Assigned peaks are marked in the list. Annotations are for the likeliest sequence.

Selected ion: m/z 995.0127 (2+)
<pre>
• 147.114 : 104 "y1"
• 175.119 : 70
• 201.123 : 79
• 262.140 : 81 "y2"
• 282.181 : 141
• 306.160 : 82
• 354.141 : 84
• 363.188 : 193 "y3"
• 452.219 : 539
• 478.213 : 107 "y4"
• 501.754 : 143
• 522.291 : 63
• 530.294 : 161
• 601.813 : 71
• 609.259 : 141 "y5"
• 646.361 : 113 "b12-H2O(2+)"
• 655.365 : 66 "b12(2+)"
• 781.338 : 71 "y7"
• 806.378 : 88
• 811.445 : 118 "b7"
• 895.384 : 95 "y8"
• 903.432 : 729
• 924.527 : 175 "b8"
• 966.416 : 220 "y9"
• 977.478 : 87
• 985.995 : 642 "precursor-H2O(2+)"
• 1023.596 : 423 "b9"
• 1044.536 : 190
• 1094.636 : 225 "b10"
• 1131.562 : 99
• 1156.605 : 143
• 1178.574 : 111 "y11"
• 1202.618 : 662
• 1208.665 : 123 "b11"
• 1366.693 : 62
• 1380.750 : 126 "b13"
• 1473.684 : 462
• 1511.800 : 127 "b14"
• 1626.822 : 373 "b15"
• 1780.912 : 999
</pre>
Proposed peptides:
1) RIENANILVANTAMDTDK (99%)
Precursor error: +5.6 ppm | Explained intensity: 42% | Backbone bonds with an ion: 11 of 17 | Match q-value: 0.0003 | Order not fixed by the main ion series: R1-I7

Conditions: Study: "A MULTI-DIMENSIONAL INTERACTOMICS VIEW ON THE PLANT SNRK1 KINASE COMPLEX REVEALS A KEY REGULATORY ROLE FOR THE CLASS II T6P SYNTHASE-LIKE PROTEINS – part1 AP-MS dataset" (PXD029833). organism=Arabidopsis thaliana. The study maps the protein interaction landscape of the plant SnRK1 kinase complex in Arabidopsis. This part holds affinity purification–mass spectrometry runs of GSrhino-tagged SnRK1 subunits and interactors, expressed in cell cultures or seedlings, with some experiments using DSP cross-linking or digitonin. The proteins underwent trypsin digestion.